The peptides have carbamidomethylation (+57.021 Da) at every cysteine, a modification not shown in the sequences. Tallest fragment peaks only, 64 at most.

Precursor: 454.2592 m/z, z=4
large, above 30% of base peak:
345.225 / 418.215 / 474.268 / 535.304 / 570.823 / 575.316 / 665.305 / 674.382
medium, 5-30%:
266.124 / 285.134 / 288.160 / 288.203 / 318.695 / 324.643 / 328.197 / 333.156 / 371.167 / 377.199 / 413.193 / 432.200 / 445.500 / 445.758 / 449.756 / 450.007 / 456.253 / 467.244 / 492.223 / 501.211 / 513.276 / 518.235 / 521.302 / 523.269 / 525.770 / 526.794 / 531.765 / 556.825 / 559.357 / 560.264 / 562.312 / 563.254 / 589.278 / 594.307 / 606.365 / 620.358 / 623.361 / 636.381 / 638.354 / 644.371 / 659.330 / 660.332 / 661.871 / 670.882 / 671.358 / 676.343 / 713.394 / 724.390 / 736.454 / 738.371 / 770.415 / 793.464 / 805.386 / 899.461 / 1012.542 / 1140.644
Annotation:
288.20	y2 +IR
345.23	y3 +G
474.27	y4 +E
575.32	y5 +T
288.16	y5^2
674.38	y6 +V
535.30	b9^2
1140.64	b10 +A
570.82	b10^2
620.36	b11^2 +V
670.88	b12^2 +T
328.20	y3-NH3
456.25	y4-H2O
713.39	y13-H2O^2
526.79	b9-NH3^2
562.31	b10-NH3^2
661.87	b12-H2O^2
449.76	precursor-H2O^4
450.01	precursor-NH3^4
Best candidate: KLEVTNRVEAVTEGIR
Estimated confidence: 0.90
Next best: n/a
PTMs: none
Theoretical neutral mass: 1813.0058 Da
Intensity explained: 49%
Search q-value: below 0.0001
Order taken from the database: K1-E9, I15-R16

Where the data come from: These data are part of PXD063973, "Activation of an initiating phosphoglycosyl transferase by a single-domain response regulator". The specimen is from Myxococcus xanthus DK 1622. The sample was digested using trypsin. Spectra from Orbitrap Exploris 480, fragmentation method HCD.